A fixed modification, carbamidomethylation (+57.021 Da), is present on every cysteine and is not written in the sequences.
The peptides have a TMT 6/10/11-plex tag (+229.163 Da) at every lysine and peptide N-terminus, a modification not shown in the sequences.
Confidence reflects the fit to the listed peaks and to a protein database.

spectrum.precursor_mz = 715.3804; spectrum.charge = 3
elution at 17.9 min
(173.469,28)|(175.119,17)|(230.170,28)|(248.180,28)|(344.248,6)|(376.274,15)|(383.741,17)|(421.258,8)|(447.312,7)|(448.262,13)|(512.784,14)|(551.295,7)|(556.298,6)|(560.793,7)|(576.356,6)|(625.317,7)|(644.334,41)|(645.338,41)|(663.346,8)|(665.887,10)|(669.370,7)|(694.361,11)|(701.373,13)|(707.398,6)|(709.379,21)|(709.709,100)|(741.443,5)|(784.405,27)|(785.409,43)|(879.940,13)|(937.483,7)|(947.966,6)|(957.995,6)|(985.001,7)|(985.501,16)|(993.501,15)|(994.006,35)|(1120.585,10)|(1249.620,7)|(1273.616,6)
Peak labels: {"y1 +R": 175.119, "y4++ +YAK": 383.741, "y5++ +E": 448.262, "y6++ +E": 512.784, "y9++ +AIE": 669.370, "y12++ +YEE": 879.940, "b7": 1120.585, "b7++": 560.793, "b8 +E": 1249.620, "b8++": 625.317, "b12++": 985.501, "parent-H2O+++": 709.379, "parent-NH3+++": 709.709, "whole tag": 230.170}
Best hit: RYEEAIEEEYAKR
Confidence: almost certain
Modified residues: only the fixed ones | Theoretical neutral mass: 2143.1315 Da | Precursor error: -5.7 ppm | Intensity explained: 41% | Bonds covered: 6 of 12 | Protein's organism: Chaetomium thermophilum | Neutral mass: 2143.119 Da | Order not fixed by the main ion series: Y2-E4, A5-E7, Y10-K12

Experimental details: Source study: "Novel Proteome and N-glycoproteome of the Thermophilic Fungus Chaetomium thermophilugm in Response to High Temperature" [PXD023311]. Organism of origin: Thermochaetoides thermophila. Sample details: strain: CGMCC 3.17990; material: mycelium; medium: CCM medium; time: 3 days growth; temperature: 30, 50 and 55 °C mixed in one TMT set; fraction: 5. The sample was digested using trypsin. These are HCD spectra acquired on Q Exactive Plus.